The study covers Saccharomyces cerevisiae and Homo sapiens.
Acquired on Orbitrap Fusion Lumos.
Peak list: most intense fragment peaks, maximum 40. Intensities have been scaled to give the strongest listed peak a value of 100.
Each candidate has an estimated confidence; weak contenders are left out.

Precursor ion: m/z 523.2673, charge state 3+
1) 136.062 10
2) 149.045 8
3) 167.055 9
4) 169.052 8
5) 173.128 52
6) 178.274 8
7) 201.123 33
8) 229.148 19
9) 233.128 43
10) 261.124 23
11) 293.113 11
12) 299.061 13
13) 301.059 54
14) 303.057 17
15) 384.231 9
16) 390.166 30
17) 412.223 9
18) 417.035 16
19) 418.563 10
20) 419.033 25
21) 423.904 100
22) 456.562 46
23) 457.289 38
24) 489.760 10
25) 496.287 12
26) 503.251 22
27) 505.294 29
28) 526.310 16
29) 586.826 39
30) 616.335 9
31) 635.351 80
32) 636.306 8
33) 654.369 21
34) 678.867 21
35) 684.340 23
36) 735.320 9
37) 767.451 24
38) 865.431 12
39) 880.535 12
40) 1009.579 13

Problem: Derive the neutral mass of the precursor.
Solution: Take the m/z, subtract 1.00728, multiply what remains by 3, and you get 1566.780 Da.

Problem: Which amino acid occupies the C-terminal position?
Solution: K, lysine.

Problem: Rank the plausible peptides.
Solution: LSPYEILQS(+79.97)PGRK - confident, 99%

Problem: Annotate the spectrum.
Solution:
* 173.13 = a2
* 201.12 = b2
* 229.15 = y4 2+
* 233.13 = internal-PY-CO
* 261.12 = internal-PY
* 293.11 = internal-YE
* 384.23 = y7-H3PO4 2+
* 390.17 = internal-PYE
* 456.56 = y11 3+
* 457.29 = y4
* 489.76 = y8 2+
* 503.25 = internal-PYEI
* 505.29 = y9-H3PO4 2+
* 526.31 = y5-H3PO4
* 586.83 = y10-H3PO4 2+
* 616.34 = internal-PYEIL
* 635.35 = y11-H3PO4 2+
* 654.37 = y6-H3PO4
* 678.87 = y12-H3PO4 2+
* 684.34 = y11 2+
* 735.32 = y6-NH3
* 767.45 = y7-H3PO4
* 865.43 = y7
* 880.54 = y8-H3PO4
* 1009.58 = y9-H3PO4